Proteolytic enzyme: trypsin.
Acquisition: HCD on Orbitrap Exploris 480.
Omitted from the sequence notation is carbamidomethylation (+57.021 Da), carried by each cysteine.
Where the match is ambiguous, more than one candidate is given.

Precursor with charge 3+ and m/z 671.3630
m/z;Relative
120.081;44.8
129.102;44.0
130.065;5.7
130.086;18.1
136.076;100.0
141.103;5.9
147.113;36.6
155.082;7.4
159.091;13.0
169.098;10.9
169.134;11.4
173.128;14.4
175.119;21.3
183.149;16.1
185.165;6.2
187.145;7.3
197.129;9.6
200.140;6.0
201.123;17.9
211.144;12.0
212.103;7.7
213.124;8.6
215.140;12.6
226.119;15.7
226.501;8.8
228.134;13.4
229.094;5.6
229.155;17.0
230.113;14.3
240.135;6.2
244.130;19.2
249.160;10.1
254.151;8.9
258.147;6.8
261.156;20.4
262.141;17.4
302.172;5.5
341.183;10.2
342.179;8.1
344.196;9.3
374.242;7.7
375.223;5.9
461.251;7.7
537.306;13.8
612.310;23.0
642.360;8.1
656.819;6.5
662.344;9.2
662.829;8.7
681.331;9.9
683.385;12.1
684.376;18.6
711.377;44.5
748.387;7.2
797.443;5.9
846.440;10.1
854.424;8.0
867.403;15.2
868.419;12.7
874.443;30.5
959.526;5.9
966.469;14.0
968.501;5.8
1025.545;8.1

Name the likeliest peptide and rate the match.
  ERPASAVYLNNLFYINK (confidence 0.90)

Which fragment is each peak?
120.081 -> imm. F | 129.102 -> y1-H2O | 130.086 -> y1-NH3 | 136.076 -> imm. Y | 141.103 -> PA-CO internal | 147.113 -> y1 | 169.098 -> PA internal | 200.140 -> LN-CO internal | 212.103 -> ASA-H2O internal | 228.134 -> LN internal | 229.094 -> NN internal | 230.113 -> ASA internal | 240.135 -> SAV-H2O internal | 244.130 -> y2-NH3 | 258.147 -> SAV internal | 261.156 -> y2 | 342.179 -> LNN internal | 374.242 -> y3 | 537.306 -> y4 | 612.310 -> b6 | 683.385 -> a7 | 684.376 -> y5 | 711.377 -> b7 | 797.443 -> y6 | 874.443 -> b8 | 1025.545 -> y8

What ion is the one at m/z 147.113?
The m/z 147.113 peak is y1, meaning the last residue (K), charge 1+.

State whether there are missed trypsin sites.
Missed sites: 0.

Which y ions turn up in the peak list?
y1, y2, y3, y4, y5, y6 and y8.

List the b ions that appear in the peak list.
b6, b7 and b8.